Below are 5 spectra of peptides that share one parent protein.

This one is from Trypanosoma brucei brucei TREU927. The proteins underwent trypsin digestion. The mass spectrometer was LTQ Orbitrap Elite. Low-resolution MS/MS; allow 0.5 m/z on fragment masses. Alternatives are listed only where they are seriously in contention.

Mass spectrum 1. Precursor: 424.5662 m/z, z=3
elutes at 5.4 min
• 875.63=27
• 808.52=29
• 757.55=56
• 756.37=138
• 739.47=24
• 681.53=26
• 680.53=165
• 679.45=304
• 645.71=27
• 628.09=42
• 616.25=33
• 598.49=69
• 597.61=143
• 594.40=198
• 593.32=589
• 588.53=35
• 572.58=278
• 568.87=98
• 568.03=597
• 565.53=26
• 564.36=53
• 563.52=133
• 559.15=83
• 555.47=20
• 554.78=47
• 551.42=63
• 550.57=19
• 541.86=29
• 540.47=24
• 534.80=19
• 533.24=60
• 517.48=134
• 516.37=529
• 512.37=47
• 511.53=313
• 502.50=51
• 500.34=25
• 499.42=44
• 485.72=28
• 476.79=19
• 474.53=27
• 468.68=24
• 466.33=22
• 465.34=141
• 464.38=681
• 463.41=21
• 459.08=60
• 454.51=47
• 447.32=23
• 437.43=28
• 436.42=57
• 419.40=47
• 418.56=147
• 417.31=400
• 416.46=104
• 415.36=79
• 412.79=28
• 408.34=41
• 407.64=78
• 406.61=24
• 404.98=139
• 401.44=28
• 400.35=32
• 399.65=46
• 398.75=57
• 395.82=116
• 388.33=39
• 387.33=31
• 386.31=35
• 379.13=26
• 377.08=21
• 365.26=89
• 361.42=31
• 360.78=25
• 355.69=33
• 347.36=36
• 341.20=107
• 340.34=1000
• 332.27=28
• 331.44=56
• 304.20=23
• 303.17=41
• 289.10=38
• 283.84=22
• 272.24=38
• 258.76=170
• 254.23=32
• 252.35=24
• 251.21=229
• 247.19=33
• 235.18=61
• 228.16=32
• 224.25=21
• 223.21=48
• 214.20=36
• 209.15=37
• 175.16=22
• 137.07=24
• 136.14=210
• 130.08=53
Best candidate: HLNVEYVNRK [high]
What each peak is:
imm. Y	136.14
a2	223.21
b2	251.21
y4 2+	258.76
y5 2+	340.34
b3	365.26
y6-H2O 2+	395.82
y6 2+	404.98
y3	417.31
b4-NH3	447.32
b4	464.38
b4 isotope	465.34
y8 2+	511.53
y4	516.37
y4 isotope	517.48
b9 2+	563.52
y9 2+	568.03
b5	593.32
b5 isotope	594.40
y5	679.45
y5 isotope	680.53
b6	756.37
b6 isotope	757.55
y6	808.52

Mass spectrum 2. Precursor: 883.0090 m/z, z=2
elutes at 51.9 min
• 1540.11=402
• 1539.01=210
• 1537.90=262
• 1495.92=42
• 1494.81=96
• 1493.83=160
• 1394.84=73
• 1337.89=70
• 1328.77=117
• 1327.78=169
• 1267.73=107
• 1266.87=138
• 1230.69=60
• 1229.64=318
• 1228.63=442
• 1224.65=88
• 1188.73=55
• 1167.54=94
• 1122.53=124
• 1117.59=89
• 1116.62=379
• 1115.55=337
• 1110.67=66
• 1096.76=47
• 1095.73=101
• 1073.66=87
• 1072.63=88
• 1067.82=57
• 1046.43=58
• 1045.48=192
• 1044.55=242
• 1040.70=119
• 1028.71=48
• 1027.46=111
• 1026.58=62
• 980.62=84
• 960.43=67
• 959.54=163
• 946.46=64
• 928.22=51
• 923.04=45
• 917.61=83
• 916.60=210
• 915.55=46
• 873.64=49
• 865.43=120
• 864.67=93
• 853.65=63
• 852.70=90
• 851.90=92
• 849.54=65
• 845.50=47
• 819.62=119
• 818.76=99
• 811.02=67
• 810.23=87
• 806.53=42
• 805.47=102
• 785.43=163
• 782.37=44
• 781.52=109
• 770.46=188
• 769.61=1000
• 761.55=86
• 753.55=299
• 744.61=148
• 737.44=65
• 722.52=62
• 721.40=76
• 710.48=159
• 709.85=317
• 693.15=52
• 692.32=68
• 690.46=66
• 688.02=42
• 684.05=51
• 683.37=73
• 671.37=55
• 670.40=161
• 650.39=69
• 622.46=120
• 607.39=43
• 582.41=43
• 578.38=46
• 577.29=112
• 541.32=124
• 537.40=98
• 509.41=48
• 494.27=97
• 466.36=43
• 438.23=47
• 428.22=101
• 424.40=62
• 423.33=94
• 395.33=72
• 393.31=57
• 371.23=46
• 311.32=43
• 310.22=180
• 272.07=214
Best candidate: KVPLVLAQMDELGVPR [high]
What each peak is:
y2	272.07
y3	371.23
y4	428.22
b4	438.23
a5	509.41
b5	537.40
y5	541.32
a6	622.46
b6	650.39
y6	670.40
y6 isotope	671.37
y14 2+	769.61
y7	785.43
b8	849.54
y8	916.60
y8 isotope	917.61
b9	980.62
y9-H2O	1026.58
y9-NH3	1027.46
y9	1044.55
y9 isotope	1045.48
b10	1095.73
b10 isotope	1096.76
y10	1115.55
b11	1224.65
y11	1228.63
y11 isotope	1229.64
y12	1327.78
y12 isotope	1328.77
b12	1337.89
b13	1394.84
b14	1493.83
b14 isotope	1494.81
y14	1537.90
y14 isotope	1539.01

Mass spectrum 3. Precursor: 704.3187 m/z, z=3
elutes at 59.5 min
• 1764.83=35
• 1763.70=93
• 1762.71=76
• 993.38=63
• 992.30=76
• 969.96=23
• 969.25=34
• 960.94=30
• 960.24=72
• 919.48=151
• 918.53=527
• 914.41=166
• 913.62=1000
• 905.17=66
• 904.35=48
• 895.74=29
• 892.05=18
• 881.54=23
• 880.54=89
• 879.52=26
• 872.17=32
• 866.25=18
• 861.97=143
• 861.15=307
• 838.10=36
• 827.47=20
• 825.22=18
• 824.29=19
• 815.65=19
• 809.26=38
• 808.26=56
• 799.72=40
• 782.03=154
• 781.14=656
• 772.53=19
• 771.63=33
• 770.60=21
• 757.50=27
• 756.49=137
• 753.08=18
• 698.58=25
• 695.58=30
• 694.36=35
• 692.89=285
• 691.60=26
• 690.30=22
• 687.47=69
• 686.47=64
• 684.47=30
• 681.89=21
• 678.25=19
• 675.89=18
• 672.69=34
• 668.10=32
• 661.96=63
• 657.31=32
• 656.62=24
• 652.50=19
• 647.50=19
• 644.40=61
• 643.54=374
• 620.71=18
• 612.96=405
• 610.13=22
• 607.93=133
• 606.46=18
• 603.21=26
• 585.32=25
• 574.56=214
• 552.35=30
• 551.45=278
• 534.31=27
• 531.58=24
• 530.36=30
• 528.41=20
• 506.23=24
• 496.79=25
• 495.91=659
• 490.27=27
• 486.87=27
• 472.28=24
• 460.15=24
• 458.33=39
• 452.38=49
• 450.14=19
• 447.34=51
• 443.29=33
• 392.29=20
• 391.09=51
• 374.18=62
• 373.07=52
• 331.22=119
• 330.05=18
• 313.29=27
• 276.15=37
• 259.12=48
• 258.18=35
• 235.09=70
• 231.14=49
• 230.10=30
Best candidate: QFDC[Carbamidomethyl]C[Carbamidomethyl]DAIWQELVDRR [high]
What each peak is:
b2-H2O	258.18
b2-NH3	259.12
b2	276.15
y2-H2O	313.29
y2	331.22
b3-H2O	373.07
b3-NH3	374.18
b3	391.09
y7 2+	458.33
y8 2+	551.45
y13 3+	574.56
y9 2+	607.93
y14 3+	612.96
y10 2+	643.54
y12 2+	781.14
b6-H2O	808.26
y13 2+	861.15
y14 2+	918.53
b14-H2O	1762.71
b14-NH3	1763.70
b14-NH3 isotope	1764.83

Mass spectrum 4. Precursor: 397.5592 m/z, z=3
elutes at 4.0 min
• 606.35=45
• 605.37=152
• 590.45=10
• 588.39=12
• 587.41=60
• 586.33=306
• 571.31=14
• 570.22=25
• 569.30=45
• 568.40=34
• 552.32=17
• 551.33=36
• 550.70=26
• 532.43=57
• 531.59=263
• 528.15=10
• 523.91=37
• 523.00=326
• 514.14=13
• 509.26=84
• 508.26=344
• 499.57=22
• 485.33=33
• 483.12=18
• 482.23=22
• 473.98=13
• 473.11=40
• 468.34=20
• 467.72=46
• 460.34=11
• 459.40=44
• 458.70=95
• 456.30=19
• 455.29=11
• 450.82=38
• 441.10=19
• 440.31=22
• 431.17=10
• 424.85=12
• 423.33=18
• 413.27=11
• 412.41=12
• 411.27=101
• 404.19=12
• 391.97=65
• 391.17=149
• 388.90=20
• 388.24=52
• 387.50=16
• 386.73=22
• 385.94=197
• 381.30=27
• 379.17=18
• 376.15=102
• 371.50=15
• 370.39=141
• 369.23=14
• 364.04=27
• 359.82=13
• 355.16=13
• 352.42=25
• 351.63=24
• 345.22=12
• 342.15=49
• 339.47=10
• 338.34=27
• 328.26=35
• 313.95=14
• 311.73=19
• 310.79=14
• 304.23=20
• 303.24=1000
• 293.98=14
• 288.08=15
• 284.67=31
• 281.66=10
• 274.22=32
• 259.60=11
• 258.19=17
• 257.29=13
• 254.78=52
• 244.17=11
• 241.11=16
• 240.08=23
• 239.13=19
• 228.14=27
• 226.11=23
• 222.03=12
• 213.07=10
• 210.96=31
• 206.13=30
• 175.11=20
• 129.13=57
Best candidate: KQESLPPHVR [high]
What each peak is:
y1	175.11
y2	274.22
y5 2+	303.24
b6 2+	342.15
b7 2+	391.17
y3	411.27
y3 isotope	412.41
y8 2+	467.72
y4	508.26
y4 isotope	509.26
y9-H2O 2+	523.00
y9 2+	531.59
b5	586.33
b5 isotope	587.41
y5	605.37
y5 isotope	606.35

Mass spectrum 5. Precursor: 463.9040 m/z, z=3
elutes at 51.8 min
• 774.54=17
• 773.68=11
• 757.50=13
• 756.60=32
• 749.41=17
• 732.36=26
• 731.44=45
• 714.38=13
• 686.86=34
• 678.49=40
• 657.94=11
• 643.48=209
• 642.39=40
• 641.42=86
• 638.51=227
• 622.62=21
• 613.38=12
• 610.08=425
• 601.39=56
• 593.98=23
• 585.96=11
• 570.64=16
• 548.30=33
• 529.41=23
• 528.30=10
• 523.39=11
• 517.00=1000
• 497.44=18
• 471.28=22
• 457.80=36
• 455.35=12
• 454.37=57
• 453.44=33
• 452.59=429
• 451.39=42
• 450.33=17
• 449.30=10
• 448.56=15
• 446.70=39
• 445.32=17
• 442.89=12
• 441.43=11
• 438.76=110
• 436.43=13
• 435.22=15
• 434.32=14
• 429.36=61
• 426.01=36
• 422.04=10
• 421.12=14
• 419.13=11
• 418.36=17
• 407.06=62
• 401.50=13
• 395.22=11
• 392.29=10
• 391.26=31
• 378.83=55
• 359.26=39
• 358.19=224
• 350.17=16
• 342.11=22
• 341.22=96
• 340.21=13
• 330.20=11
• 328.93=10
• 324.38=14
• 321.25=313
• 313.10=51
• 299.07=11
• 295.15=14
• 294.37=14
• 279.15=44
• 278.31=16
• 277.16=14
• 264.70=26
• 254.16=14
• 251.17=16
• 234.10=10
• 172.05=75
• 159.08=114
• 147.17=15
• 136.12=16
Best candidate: NGWLYDLHLMK [high]
What each peak is:
imm. W	159.08
b2	172.05
y4 2+	264.70
y5 2+	321.25
b3-NH3	341.22
b3	358.19
b3 isotope	359.26
y6 2+	378.83
y3	391.26
y3 isotope	392.29
b4	471.28
y8 2+	517.00
y9 2+	610.08
b10 2+	622.62
y10 2+	638.51
y5	641.42
y5 isotope	642.39
y6	756.60
y6 isotope	757.50

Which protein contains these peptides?
Pentacotripeptide-repeat region of PRORP domain-containing protein (Tb03.5L5.360, Q580V1).

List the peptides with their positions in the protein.
KQESLPPHVR (81-90), QFDCCDAIWQELVDRR (293-308), KVPLVLAQMDELGVPR (349-364), NGWLYDLHLMK (408-418), HLNVEYVNRK (524-533).

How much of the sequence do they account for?
Residues covered: 63; residues in the protein: 581; coverage: 11%.